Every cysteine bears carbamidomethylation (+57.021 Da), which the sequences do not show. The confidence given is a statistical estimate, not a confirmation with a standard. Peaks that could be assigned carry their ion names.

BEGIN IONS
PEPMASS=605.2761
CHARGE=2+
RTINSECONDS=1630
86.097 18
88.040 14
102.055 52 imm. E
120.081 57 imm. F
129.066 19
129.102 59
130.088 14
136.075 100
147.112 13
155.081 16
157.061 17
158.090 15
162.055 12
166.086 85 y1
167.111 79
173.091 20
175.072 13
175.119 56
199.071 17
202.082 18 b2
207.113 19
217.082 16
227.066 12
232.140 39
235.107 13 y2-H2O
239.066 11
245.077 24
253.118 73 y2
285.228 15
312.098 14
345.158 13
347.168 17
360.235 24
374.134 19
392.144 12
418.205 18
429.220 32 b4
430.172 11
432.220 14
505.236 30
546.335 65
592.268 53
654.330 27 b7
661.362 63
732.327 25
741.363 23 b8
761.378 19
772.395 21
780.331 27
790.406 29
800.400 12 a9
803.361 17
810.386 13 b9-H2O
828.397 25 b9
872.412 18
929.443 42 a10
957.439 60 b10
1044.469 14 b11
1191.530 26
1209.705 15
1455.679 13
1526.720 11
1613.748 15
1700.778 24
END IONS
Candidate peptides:
- SNARPGASSESF (prob. 99%)
Modifications: none
Share of listed intensity explained: 31%
Bonds covered: 7 of 11
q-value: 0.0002
Observed mass: 1208.538 Da
Order taken from the database: S1-N2, A3-R4, P5-A7

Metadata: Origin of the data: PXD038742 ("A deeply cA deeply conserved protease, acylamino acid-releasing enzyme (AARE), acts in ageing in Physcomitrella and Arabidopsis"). Sample conditions: organism: Physcomitrella patens. The protein sample was treated with trypsin for digestion. Acquisition was done on Q Exactive.